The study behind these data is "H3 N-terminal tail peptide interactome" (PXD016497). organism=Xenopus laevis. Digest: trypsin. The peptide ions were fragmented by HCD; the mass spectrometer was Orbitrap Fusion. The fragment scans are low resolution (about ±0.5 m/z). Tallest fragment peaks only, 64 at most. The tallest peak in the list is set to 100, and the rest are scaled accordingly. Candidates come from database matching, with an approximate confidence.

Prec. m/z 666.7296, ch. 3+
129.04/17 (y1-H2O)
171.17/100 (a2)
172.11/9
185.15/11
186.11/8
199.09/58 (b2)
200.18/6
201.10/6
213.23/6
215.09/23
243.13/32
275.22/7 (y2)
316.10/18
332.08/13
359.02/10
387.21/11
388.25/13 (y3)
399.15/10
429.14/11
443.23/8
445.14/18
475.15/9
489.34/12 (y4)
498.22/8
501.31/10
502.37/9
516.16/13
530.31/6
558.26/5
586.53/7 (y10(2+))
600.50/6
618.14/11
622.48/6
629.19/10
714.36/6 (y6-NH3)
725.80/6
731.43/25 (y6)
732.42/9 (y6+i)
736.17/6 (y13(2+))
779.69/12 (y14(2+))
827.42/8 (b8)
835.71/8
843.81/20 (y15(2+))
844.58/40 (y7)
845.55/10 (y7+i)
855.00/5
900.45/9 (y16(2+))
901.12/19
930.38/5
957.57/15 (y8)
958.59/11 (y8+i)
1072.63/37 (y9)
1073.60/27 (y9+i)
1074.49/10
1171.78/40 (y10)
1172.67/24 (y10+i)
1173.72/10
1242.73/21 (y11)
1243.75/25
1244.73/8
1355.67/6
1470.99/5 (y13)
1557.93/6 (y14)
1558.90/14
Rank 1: VVIESDLAVDLLLETLKK - confident
Modifications: none
Elemental formula: C91H160N20O29
Theoretical neutral mass: 1997.1660 Da
Precursor error: +0.5 ppm
Cleavages seen: 13 of 17
Precursor neutral mass: 1997.167 Da
Order not fixed by the main ion series: D6-L7, L13-E14